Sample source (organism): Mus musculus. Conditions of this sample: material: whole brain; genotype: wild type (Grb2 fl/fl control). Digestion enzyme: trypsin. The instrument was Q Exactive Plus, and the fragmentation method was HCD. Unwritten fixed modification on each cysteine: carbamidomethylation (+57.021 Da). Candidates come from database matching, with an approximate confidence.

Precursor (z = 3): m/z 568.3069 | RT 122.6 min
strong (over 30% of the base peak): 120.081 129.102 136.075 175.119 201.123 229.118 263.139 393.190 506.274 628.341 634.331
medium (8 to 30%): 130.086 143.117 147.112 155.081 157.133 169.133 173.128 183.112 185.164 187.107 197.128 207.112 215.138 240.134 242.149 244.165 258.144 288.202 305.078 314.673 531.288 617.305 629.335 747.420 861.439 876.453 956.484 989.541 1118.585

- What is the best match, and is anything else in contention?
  {"LDVEKELELQISMR": "almost certain, 99%"}

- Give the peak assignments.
  201.123 [a2], 506.274 [y4], 175.119 [y1], 634.331 [y5], 393.190 [y3], 229.118 [b2], 747.420 [y6], 956.484 [b8], 989.541 [y8], 617.305 [y5-NH3], 240.134 [int(EK-H2O)], 1118.585 [y9], 258.144 [int(EK)], 876.453 [y7], 242.149 [int(LQ)]